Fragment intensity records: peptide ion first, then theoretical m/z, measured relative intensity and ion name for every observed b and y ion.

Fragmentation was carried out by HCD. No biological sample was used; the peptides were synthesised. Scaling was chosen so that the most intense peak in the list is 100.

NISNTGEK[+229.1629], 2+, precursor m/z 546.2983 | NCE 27
228.13 56 b2
315.17 12 b3
376.28 16 y1
389.22 3 y5^2+
429.21 5 b4
432.73 15 y6^2+
489.28 4 y7^2+
505.32 10 y2
530.26 13 b5
562.34 50 y3
663.39 28 y4
777.43 25 y5
864.46 100 y6

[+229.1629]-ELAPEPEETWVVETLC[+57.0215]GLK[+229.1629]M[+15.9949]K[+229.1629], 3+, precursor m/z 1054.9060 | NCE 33
359.21 30 b1
376.28 28 y1
472.30 34 b2
523.31 11 y2
525.84 6 y5^2+
543.33 100 b3
605.86 9 y6^2+
640.39 4 b4
662.40 4 y7^2+
712.92 13 y8^2+
769.43 51 b5
777.44 6 y9^2+
826.98 11 y10^2+
876.51 9 y11^2+
880.57 9 y3
969.55 4 y12^2+
995.52 11 b7
1050.67 13 y5
1124.57 11 b8
1197.64 13 y16^2+
1210.71 13 y6
1225.61 15 b9
1310.69 19 y18^2+

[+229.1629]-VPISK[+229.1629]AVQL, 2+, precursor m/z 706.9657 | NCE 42
260.16 2 y2
329.24 100 b1
426.29 6 b2
492.34 10 b5^2+
527.85 15 b6^2+
539.38 7 b3
577.39 8 b7^2+
626.41 4 b4
641.42 4 b8^2+
787.52 6 y5
874.56 12 y6
987.64 2 y7
1054.70 1 b6
1084.69 32 y8

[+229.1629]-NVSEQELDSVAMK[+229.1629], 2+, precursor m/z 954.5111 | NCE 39
344.21 100 b1
376.28 68 y1
443.28 50 b2
507.32 44 y2
530.31 33 b3
578.35 59 y3
659.36 38 b4
677.42 13 y4
764.45 48 y5
787.41 26 b5
879.48 17 y6
916.46 34 b6
992.56 13 y7
1029.54 11 b7
1121.61 8 y8
1144.57 32 b8
1231.60 17 b9
1249.67 5 y9
1330.67 7 b10
1378.71 3 y10
1401.71 7 b11
1465.74 7 y11
1532.75 2 b12
1564.81 2 y12

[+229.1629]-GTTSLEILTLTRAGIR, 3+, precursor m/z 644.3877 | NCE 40
175.12 95 y1
287.19 7 b1
288.20 6 y2
337.21 3 y6^2+
388.24 5 b2
393.75 2 y7^2+
416.26 11 y4
489.29 7 b3
500.82 2 y9^2+
557.36 17 y10^2+
572.36 2 y5
576.32 36 b4
621.88 2 y11^2+
673.41 4 y6
678.42 2 y12^2+
689.40 56 b5
721.94 4 y13^2+
758.45 6 b12^2+
772.46 8 y14^2+
786.49 5 y7
818.45 100 b6
822.48 8 b14^2+
822.99 10 y15^2+
879.02 10 b15^2+
931.53 19 b7
1000.63 5 y9
1044.61 4 b8
1113.71 5 y10
1442.87 2 y13

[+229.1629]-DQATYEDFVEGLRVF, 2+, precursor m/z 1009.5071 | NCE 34
166.09 3 y1
265.15 6 y2
345.20 100 b1
421.26 5 y3
473.26 57 b2
534.34 5 y4
544.29 43 b3
591.36 69 y5
645.34 36 b4
720.40 10 y6
808.40 16 b5
819.47 11 y7
877.43 30 b13^2+
926.97 9 b14^2+
937.45 17 b6
966.54 79 y8
1052.47 71 b7
1081.57 16 y9
1199.54 23 b8
1210.61 9 y10
1298.61 11 b9
1373.67 10 y11
1427.65 10 b10
1474.72 12 y12
1484.67 4 b11
1545.76 10 y13
1597.76 2 b12
1673.82 12 y14

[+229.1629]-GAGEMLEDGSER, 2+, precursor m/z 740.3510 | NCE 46
175.12 100 y1
287.19 21 b1
304.16 6 y2
358.23 15 b2
391.19 4 y3
403.19 2 y7^2+
415.25 14 b3
448.22 88 y4
544.29 88 b4
563.24 11 y5
675.33 45 b5
692.28 2 y6
788.42 11 b6
805.37 3 y7
917.46 8 b7
936.41 5 y8
1032.49 4 b8
1122.47 2 y10

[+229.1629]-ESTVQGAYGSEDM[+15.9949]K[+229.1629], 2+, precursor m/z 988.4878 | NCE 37
359.21 71 b1
376.28 47 y1
446.24 46 b2
523.31 25 y2
547.29 100 b3
638.34 4 y3
646.36 67 b4
767.38 1 y4
774.42 59 b5
831.44 41 b6
902.48 46 b7
911.43 8 y6
1065.54 16 b8
1074.50 4 y7
1122.56 7 b9
1202.56 4 y9
1209.59 4 b10
1330.61 3 y10
1338.64 5 b11
1453.66 13 b12
1600.70 3 b13

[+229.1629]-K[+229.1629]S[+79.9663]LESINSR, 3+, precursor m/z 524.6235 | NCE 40
175.12 100 y1
262.15 14 y2
294.22 63 b1^2+
376.19 13 y3
377.72 24 b2^2+
434.26 4 b3^2+
489.28 12 y4
542.30 4 b5^2+
576.31 47 y5
587.43 5 b1
655.86 3 b7^2+
699.38 4 b8^2+
705.35 26 y6
818.44 24 y7

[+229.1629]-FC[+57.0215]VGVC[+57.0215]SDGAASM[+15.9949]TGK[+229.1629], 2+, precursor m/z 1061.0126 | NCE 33
376.28 40 y1
377.24 61 b1
433.30 72 y2
534.34 45 y3
537.27 94 b2
636.34 66 b3
681.38 5 y4
693.36 62 b4
768.41 17 y5
792.43 74 b5
839.45 7 y6
952.46 30 b6
967.51 50 y8
1039.49 17 b7
1154.52 100 b8
1169.57 6 y10
1211.54 6 b9
1282.58 22 b10
1329.60 9 y11
1353.61 14 b11
1440.64 10 b12
1485.69 9 y13
1584.76 6 y14

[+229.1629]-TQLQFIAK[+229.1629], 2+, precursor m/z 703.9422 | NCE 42
331.22 91 b1
376.28 82 y1
447.31 83 y2
459.28 100 b2
560.40 34 y3
572.36 47 b3
700.42 73 b4
707.47 31 y4
835.52 12 y5
847.49 41 b5
948.61 7 y6
960.57 12 b6
1031.61 7 b7
1076.67 2 y7